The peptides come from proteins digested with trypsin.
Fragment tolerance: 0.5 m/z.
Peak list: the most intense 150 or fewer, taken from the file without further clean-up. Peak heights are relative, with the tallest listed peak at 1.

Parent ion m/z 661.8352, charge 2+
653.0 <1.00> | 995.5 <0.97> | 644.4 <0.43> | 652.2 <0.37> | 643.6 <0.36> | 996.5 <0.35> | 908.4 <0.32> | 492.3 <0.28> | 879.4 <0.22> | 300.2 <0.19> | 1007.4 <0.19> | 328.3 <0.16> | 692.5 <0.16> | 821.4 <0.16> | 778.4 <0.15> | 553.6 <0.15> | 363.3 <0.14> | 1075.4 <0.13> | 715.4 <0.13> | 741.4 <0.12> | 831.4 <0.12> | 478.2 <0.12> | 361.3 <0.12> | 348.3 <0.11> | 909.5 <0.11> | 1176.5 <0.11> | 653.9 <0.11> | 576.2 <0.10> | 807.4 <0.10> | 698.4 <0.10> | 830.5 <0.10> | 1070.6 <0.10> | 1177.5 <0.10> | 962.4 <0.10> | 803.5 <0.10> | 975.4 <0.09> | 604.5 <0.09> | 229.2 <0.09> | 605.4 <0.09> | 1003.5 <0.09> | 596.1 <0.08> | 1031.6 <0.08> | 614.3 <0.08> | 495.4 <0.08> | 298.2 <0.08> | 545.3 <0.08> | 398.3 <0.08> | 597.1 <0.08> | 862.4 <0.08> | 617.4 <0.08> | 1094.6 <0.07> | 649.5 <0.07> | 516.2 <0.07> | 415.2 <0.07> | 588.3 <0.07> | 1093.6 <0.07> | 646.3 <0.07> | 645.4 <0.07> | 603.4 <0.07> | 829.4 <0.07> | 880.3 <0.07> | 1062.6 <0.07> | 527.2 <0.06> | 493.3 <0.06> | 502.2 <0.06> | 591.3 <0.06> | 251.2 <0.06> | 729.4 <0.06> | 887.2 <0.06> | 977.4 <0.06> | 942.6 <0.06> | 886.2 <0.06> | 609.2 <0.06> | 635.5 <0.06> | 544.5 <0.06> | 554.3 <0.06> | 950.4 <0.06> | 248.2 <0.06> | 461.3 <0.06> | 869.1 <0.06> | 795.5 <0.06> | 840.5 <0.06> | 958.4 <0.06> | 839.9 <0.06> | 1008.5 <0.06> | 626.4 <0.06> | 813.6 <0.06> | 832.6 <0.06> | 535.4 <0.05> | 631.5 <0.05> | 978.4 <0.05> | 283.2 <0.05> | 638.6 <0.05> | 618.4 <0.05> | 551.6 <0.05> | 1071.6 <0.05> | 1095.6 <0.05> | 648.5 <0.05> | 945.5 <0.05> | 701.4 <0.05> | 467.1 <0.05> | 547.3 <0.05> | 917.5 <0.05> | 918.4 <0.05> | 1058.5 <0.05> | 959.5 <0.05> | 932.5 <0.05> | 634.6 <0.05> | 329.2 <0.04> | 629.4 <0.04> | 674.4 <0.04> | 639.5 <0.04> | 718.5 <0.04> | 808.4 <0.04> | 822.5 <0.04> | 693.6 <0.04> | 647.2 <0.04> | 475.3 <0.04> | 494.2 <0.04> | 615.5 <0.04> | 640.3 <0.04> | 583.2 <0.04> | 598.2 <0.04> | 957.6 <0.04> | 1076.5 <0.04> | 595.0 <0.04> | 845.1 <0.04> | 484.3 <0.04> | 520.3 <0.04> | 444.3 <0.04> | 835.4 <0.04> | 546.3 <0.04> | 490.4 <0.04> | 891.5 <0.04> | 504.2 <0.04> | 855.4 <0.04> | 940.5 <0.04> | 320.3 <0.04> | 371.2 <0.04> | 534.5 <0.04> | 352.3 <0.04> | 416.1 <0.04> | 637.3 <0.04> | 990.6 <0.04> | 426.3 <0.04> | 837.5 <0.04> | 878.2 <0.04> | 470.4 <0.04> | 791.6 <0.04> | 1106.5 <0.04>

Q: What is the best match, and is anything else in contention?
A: GGNVSSESLMLTK
ID confidence: 99%

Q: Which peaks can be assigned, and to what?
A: 229.2 b3; 248.2 y2; 300.2 a4; 328.3 b4; 361.3 y3; 415.2 b5; 475.3 y4-NH3; 484.3 b6-H2O; 492.3 y4; 493.3 y4 isotope; 502.2 b6; 588.3 y5-NH3; 653.0 precursor-H2O^2; 674.4 y6-H2O; 692.5 y6; 693.6 y6 isotope; 821.4 y7; 822.5 y7 isotope; 831.4 b9; 832.6 b9 isotope; 908.4 y8; 909.5 y8 isotope; 962.4 b10; 995.5 y9; 996.5 y9 isotope; 1075.4 b11; 1094.6 y10; 1095.6 y10 isotope; 1176.5 b12; 1177.5 b12 isotope

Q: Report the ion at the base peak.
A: m/z 653.0: precursor-H2O^2, the whole peptide after loss of water.

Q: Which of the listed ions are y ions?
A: y2, y3, y4, y6, y7, y8, y9 and y10.

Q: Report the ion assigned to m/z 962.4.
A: That peak, m/z 962.4, is b10: the first 10 residues (GGNVSSESLM), charge 1+.

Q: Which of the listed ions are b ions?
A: b3, b4, b5, b6, b9, b10, b11 and b12.